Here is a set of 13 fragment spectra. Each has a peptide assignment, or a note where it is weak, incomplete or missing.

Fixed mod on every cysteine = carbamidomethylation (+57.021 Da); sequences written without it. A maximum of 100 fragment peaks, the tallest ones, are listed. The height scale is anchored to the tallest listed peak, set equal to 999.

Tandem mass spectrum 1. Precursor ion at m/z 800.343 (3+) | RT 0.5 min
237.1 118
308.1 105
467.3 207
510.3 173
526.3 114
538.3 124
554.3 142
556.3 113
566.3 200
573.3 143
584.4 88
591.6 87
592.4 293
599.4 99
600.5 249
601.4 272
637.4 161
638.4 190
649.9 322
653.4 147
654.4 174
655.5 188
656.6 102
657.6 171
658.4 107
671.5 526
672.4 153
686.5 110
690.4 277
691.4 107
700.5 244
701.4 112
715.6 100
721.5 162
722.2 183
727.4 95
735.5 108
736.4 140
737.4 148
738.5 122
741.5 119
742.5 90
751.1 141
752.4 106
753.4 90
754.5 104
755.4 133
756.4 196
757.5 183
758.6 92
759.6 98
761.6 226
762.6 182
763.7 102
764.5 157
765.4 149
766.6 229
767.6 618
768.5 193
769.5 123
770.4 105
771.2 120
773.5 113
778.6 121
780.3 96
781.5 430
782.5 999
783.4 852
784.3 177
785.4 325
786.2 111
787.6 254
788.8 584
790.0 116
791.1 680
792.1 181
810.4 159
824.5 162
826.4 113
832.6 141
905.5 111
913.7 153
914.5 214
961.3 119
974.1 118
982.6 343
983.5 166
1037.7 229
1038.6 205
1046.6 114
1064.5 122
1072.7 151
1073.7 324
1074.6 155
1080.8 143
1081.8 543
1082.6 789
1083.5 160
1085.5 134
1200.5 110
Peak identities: none
Proposed peptide: not identified

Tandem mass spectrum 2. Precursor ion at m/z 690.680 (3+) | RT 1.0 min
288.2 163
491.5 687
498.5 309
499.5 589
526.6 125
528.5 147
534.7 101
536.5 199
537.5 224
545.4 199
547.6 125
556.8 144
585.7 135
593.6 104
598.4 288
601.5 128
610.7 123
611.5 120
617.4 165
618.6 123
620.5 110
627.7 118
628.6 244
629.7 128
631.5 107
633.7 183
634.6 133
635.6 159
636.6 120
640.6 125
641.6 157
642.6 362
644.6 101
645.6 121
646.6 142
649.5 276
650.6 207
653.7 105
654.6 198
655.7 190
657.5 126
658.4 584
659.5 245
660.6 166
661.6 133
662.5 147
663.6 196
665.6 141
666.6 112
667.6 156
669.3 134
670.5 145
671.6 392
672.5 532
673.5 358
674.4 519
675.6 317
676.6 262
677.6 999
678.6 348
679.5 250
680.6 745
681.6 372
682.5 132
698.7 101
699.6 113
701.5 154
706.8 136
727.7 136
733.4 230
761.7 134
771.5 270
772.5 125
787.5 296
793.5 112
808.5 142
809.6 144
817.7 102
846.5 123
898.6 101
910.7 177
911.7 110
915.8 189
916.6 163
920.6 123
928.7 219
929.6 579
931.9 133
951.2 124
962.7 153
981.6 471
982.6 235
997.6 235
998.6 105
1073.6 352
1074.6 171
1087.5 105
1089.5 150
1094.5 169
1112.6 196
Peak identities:
y8(2+)	491.5
b9(2+)	545.4
y4	601.5
y5	658.4
y5 isotope	659.5
y6	771.5
y6 isotope	772.5
b15(2+)	898.6
y15(2+)	929.6
b16(2+)	962.7
y8	981.6
y8 isotope	982.6
b9	1089.5
Proposed peptide: LVEYHQM[+15.9949]TAPLIGYYQK
Estimated confidence: uncertain
Lower-ranked matches: LVEYHQMTAP[+15.9949]LIGYYQK [outside chance]
Positional isomers that this scan does not fully resolve.

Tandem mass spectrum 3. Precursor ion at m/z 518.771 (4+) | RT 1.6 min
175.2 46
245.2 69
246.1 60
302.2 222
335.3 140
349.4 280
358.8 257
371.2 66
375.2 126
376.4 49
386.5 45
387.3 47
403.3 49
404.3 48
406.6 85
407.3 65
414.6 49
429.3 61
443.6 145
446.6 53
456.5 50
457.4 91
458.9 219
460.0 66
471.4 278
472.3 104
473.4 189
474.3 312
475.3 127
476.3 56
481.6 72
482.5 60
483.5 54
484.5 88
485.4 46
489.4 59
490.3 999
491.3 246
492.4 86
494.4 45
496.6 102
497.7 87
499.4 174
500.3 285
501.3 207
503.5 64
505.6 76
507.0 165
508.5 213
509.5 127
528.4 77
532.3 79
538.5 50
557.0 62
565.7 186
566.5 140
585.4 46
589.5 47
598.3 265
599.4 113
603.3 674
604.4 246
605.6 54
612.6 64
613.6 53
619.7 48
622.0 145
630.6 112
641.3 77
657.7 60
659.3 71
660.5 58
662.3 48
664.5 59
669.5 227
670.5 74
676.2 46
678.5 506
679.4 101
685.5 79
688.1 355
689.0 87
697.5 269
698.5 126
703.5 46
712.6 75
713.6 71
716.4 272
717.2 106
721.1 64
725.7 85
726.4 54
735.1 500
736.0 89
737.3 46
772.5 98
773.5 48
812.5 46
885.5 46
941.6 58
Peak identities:
y1	175.2
y5(2+)	302.2
b6(2+)	349.4
y6(2+)	358.8
y3	375.2
y8(2+)	458.9
b8(2+)	471.4
y4	490.3
y4 isotope	491.3
y10(2+)	565.7
b5	598.3
b5 isotope	599.4
y5	603.3
y5 isotope	604.4
b11(2+)	622.0
y11(2+)	630.6
b12-18(2+) or a6	669.5
b12(2+)	678.5
y12(2+)	688.1
b6	697.5
b6 isotope	698.5
y6	716.4
y6 isotope	717.2
b13(2+)	735.1
b8	941.6
Proposed peptide: LHYALVDEVDSILIDEAR picked at isotope +1
Estimated confidence: secure
Lower-ranked matches: -
Matched intensity: 52%

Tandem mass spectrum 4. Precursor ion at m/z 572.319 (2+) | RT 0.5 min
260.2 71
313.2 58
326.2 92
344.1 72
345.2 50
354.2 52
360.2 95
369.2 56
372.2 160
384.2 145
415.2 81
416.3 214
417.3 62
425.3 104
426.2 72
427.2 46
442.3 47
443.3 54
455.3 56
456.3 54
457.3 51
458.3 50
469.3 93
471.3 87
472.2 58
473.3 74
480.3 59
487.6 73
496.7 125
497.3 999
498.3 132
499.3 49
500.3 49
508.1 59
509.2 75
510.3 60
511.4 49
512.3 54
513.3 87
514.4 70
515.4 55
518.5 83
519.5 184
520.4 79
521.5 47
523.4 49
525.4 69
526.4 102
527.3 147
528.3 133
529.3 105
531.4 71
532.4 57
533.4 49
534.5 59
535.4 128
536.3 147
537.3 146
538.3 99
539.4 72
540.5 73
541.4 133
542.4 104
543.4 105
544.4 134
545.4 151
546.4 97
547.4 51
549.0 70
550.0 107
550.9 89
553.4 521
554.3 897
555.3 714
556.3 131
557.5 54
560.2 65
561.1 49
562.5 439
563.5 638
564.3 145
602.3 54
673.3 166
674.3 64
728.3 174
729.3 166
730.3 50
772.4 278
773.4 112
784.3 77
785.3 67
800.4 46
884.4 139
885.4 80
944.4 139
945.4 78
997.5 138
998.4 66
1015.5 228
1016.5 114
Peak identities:
y2	260.2
a4	344.1
b4-18	354.2
b4	372.2
y4	416.3
y4 isotope	417.3
a5	443.3
b5	471.3
y5	531.4
parent-18(2+)	563.5
y6	602.3
y7	673.3
y7 isotope	674.3
b8	728.3
y8	772.4
y8 isotope	773.4
b10	884.4
b10 isotope	885.4
y10	944.4
y10 isotope	945.4
b11	997.5
y11	1015.5
y11 isotope	1016.5
Proposed peptide: KAGN[+0.9840]VAADGVIK
Estimated confidence: secure
Lower-ranked matches: -
Matched intensity: 25%

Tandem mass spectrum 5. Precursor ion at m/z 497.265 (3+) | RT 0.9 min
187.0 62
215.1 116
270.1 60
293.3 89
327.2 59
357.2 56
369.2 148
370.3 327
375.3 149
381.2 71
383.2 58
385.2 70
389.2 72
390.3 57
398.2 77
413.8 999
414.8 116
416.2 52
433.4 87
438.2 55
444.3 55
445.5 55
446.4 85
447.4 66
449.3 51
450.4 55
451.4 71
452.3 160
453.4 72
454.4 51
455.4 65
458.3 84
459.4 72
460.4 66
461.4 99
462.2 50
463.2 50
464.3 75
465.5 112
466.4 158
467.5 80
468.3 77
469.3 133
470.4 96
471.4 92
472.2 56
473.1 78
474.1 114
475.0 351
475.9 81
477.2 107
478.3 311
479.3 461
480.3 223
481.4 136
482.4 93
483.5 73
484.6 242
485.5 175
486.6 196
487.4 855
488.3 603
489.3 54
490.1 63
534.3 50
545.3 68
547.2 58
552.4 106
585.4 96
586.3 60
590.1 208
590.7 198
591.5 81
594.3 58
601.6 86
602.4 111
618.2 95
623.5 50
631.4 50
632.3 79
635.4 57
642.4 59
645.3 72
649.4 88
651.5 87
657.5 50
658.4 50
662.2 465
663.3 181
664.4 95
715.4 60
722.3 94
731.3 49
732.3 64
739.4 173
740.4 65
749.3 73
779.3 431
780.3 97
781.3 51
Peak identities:
b2	187.0
y7(2+)	370.3
b7(2+)	375.3
b4	385.2
y3	389.2
y8(2+)	413.8
b9(2+)	452.3
y10(2+)	552.4
y5	585.4
y12(2+)	651.5
b6	662.2
b6 isotope	663.3
y7	739.4
y7 isotope	740.4
b7	749.3
Proposed peptide: ADVVNYSPGPVITR picked at isotope +2
Estimated confidence: secure
Lower-ranked matches: -
Matched intensity: 24%

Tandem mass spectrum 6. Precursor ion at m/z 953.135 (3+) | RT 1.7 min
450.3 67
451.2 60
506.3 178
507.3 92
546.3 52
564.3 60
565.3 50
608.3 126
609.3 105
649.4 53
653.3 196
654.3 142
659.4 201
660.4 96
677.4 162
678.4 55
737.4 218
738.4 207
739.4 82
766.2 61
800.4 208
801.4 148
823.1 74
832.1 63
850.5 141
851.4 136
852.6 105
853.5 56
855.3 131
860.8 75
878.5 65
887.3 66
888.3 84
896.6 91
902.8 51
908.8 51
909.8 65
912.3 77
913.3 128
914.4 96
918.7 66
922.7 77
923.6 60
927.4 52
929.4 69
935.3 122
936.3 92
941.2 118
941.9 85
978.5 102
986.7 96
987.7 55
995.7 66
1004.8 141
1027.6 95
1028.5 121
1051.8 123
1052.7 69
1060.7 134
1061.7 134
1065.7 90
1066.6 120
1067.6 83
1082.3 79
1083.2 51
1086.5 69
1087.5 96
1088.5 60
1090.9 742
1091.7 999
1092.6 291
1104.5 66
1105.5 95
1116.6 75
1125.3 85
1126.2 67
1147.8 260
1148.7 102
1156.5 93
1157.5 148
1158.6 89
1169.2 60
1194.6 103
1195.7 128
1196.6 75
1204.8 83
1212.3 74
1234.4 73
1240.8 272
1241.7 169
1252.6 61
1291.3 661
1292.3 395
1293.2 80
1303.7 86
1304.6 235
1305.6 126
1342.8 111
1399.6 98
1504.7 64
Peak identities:
y3	450.3
b5-18	546.3
b5	564.3
y5	608.3
b6-18	659.4
b6-18 isotope	660.4
b6	677.4
b6 isotope	678.4
y6	737.4
y13(2+)	800.4
b14(2+)	832.1
y7	850.5
b15(2+)	896.6
b17(2+)	1004.8
y9	1066.6
y9 isotope	1067.6
y18(2+)	1090.9
y19(2+)	1147.8
b20(2+)	1169.2
y10	1195.7
y10 isotope	1196.6
b21(2+)	1204.8
y20(2+)	1212.3
y21(2+) or b11-18	1240.8
y22(2+)	1291.3
Proposed peptide: LYTGEIPLFSHYQIESQ[+0.9840]IESAFQR
Estimated confidence: uncertain
Lower-ranked matches: LYTGEIPLFSHYQ[+0.9840]IESQIESAFQR [outside chance]
Positional isomers that this scan does not fully resolve.

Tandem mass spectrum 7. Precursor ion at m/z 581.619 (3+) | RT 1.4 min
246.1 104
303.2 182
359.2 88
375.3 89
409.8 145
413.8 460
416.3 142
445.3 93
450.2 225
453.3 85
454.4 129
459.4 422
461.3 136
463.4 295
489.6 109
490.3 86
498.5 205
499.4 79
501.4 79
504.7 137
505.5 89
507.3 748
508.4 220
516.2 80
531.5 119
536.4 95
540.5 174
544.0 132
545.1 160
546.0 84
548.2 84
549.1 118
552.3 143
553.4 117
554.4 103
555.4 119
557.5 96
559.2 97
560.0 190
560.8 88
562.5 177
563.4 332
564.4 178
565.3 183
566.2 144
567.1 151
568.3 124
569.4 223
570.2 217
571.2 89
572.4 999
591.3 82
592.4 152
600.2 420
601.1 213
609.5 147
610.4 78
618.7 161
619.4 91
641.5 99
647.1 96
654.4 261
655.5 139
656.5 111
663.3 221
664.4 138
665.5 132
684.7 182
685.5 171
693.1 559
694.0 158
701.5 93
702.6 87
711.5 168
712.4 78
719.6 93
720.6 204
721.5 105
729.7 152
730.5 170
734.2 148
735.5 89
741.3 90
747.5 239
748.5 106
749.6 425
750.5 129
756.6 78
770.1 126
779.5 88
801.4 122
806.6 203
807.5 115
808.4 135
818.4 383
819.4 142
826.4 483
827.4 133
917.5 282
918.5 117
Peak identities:
y3	303.2
b8(2+)	409.8
y8(2+)	413.8
y4	450.2
b9(2+)	459.4
y9(2+)	463.4
b5	501.4
y5	507.3
y5 isotope	508.4
y11(2+)	572.4
b6	600.2
b6 isotope	601.1
y6	654.4
y6 isotope	655.5
b7 or b15-18(2+)	747.5
b15(2+)	756.6
y15(2+)	779.5
b8	818.4
b8 isotope	819.4
y8	826.4
y8 isotope	827.4
b9	917.5
b9 isotope	918.5
Proposed peptide: ANVESVFAVN[+0.9840]GFGFAGR
Estimated confidence: probable
Lower-ranked matches: -
Matched intensity: 38%

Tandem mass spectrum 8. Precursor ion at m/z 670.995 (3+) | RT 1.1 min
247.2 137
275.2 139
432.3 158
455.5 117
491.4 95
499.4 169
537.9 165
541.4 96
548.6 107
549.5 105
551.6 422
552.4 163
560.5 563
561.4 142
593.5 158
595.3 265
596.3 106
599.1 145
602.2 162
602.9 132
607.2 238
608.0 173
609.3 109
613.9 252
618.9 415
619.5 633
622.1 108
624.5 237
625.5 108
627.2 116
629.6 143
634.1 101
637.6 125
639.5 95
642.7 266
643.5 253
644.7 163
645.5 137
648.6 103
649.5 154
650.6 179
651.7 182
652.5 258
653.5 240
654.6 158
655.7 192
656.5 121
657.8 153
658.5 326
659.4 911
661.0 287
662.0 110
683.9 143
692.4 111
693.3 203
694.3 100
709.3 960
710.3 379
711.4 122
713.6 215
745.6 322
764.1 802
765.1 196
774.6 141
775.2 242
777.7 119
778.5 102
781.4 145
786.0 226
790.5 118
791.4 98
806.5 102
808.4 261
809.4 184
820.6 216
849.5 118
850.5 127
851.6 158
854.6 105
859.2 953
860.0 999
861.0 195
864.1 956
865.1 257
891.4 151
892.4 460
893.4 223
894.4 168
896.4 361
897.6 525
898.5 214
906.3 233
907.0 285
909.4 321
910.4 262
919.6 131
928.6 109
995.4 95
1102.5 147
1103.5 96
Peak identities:
y3	432.3
b10(2+)	551.6
y9(2+)	560.5
y4	595.3
y4 isotope	596.3
b12(2+)	651.7
b13(2+)	709.3
b14(2+)	790.5
b15(2+)	854.6
b8	891.4
Proposed peptide: AKPGQDFFPLTVN[+0.9840]YQER
Estimated confidence: uncertain
Lower-ranked matches: AKPGQ[+0.9840]DFFPLTVNYQER [outside chance]
Positional isomers that this scan does not fully resolve.

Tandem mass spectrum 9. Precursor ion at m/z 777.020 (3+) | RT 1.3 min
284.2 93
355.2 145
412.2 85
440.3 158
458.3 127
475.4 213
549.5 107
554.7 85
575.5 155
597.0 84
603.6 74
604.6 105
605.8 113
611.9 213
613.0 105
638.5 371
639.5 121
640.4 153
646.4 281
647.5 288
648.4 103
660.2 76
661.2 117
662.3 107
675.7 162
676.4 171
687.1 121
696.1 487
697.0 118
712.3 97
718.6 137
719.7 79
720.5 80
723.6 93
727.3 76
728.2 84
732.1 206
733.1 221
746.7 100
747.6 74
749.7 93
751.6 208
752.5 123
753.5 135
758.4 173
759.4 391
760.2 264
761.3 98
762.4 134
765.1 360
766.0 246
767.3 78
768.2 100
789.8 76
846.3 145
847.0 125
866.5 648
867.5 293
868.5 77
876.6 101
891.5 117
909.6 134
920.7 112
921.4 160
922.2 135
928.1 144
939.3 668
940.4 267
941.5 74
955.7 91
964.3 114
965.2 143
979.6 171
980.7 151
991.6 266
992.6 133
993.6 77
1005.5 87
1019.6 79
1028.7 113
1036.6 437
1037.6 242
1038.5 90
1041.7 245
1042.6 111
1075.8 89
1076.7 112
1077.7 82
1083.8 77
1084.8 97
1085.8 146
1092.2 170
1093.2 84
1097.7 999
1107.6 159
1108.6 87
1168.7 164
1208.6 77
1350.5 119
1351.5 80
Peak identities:
y4-17	458.3
y4	475.4
b10(2+)	611.9
y5	638.5
y5 isotope	639.5
b11(2+) or y12(2+)	647.5
b12(2+)	675.7
y13(2+)	696.1
y6	751.6
y6 isotope	752.5
b6-18	758.4
b6-17	759.4
b14(2+)	789.8
y7	866.5
y7 isotope	867.5
b7-18	921.4
b16(2+)	928.1
b7	939.3
b7 isotope	940.4
y8	979.6
y9-17	1019.6
y9	1036.6
b18(2+)	1041.7
b19(2+)	1092.2
y10	1107.6
y10 isotope	1108.6
b12	1350.5
b12 isotope	1351.5
Proposed peptide: [+42.0106]-VNEDEM[+15.9949]YPGEAGIDIYNLTK
Estimated confidence: uncertain
Lower-ranked matches: -

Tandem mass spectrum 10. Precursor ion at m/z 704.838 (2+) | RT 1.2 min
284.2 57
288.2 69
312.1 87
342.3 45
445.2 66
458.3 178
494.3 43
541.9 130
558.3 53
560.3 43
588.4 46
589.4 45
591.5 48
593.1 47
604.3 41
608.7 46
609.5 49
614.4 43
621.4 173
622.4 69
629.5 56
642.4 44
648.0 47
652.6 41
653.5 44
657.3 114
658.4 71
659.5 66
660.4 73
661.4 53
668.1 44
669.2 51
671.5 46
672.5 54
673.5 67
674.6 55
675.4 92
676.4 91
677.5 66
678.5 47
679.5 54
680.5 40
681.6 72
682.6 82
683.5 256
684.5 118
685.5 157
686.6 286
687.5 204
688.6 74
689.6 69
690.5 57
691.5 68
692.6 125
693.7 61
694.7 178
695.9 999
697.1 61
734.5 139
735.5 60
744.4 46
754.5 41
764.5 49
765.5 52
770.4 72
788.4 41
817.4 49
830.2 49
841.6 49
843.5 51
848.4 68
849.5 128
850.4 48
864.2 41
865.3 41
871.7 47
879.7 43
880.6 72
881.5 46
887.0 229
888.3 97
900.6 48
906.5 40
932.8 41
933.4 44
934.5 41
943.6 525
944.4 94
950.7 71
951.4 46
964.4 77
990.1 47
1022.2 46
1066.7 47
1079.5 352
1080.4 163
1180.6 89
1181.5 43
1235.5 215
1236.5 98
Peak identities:
y2	288.2
b2-18	312.1
b3	445.2
y4	458.3
b4	560.3
y5	621.4
y5 isotope	622.4
b5-18	657.3
b5	675.4
parent-18(2+)	695.9
y6	734.5
y6 isotope	735.5
b6-18	770.4
b6	788.4
y7	849.5
y7 isotope	850.4
b7-18	933.4
b7	951.4
y8	964.4
y9	1079.5
y9 isotope	1080.4
y10	1180.6
y10 isotope	1181.5
Proposed peptide: [+42.0106]-WTDDDLYGIIR
Estimated confidence: probable
Lower-ranked matches: -
Matched intensity: 35%

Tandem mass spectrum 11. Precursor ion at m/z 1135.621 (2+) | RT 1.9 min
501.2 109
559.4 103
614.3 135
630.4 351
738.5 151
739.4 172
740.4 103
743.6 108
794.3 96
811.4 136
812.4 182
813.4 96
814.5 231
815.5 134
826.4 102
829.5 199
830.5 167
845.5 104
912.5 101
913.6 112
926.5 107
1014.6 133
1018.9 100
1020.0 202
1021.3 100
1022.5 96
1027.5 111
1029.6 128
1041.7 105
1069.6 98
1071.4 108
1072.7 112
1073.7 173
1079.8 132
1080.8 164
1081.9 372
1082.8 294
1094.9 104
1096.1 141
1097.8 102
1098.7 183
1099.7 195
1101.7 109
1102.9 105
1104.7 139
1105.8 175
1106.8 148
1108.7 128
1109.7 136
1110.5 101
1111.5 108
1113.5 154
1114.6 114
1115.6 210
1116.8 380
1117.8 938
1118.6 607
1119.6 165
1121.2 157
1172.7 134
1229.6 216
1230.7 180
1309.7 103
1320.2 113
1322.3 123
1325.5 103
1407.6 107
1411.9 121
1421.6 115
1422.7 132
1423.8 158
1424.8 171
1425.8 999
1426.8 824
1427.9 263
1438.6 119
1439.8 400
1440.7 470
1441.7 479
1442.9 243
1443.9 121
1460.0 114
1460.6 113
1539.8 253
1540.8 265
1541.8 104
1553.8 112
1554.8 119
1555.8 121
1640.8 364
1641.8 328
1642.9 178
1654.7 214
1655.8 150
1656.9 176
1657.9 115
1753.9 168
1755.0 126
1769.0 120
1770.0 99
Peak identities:
b5	501.2
y5	559.4
b6	614.3
y6	630.4
y7	743.6
b8-18	811.4
b8-17	812.4
b8-17 isotope	813.4
y8	814.5
y8 isotope	815.5
y9	913.6
y10	1014.6
b10	1041.7
y11	1115.6
y12	1229.6
y12 isotope	1230.7
y14-18	1423.8
y14-17	1424.8
y14	1441.7
y14 isotope	1442.9
y15	1555.8
b16	1640.8
b16 isotope	1641.8
y16	1656.9
y16 isotope	1657.9
y17	1770.0
Proposed peptide: ACVGIITNP[+15.9949]VNTTVAIAAEVLK
Estimated confidence: favoured
Lower-ranked matches: -

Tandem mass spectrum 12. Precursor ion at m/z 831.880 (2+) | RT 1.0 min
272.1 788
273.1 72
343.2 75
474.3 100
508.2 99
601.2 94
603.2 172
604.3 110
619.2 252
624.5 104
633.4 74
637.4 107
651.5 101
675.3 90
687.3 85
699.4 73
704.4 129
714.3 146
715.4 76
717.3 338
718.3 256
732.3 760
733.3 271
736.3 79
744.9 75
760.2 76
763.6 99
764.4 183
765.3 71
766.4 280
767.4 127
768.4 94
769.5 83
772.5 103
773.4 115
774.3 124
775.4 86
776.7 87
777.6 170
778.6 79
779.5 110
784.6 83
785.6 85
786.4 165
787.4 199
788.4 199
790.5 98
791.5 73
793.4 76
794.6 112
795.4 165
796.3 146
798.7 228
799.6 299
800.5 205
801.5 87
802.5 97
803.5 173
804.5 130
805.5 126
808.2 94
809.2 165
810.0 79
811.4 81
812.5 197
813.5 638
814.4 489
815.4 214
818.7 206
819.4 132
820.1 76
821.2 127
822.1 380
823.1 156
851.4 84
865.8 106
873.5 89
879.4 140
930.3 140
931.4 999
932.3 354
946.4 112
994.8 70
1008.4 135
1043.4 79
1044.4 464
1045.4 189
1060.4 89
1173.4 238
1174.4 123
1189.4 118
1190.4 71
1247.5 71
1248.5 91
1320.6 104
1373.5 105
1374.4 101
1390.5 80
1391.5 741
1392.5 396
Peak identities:
y2	272.1
b4	343.2
y4	474.3
b6-18	601.2
y5	603.2
b6	619.2
b7-18	714.3
b7-18 isotope	715.4
y6	717.3
b7	732.3
b7 isotope	733.3
y8	931.4
y8 isotope	932.3
b9	946.4
b10-17	1043.4
y9	1044.4
y9 isotope	1045.4
b10	1060.4
y10	1173.4
y10 isotope	1174.4
b11	1189.4
b11 isotope	1190.4
y11	1320.6
b13-18	1373.5
b13-18 isotope	1374.4
b13	1391.5
b13 isotope	1392.5
Proposed peptide: AGVDFEIVN[+0.9840]NESDPR
Estimated confidence: probable
Lower-ranked matches: -
Matched intensity: 42%

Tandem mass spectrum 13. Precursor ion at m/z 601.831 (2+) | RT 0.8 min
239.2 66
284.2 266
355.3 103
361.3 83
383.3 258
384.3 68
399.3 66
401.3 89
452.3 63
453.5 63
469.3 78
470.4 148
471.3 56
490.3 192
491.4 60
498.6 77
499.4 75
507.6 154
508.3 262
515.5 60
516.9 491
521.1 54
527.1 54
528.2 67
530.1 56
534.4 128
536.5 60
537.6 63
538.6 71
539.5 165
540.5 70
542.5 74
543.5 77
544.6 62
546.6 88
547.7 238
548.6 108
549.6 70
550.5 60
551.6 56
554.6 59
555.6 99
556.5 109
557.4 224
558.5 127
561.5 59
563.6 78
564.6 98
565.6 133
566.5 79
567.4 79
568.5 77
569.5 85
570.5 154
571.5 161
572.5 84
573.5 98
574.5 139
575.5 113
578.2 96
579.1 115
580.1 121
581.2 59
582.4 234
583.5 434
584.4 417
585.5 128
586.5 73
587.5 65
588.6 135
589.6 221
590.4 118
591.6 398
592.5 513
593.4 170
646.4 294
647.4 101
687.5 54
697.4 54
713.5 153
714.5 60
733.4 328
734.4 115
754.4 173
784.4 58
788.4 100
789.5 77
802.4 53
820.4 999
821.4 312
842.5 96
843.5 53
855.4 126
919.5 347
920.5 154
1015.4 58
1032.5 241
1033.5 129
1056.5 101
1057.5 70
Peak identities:
b3	284.2
a4	355.3
y3	361.3
b4	383.3
b4 isotope	384.3
b5-18	452.3
b5	470.4
b5 isotope	471.3
y4	490.3
y4 isotope	491.4
y10(2+)	516.9
b6	557.4
parent-18(2+)	592.5
y6	646.4
y6 isotope	647.4
b8	713.5
b8 isotope	714.5
y7	733.4
y7 isotope	734.4
y8-18	802.4
y8	820.4
y8 isotope	821.4
b9	842.5
b9 isotope	843.5
y9	919.5
y9 isotope	920.5
y10	1032.5
y10 isotope	1033.5
b11	1056.5
b11 isotope	1057.5
Proposed peptide: AVLVSSGVEAE[+14.0157]K
Estimated confidence: probable
Lower-ranked matches: -
Matched intensity: 44%

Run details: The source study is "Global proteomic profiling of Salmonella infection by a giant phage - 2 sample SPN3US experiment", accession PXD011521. The peptides come from proteins digested with trypsin. For these measurements the instrument was LTQ Orbitrap Velos. Fragments were measured at unit resolution, so match them within 0.5 m/z.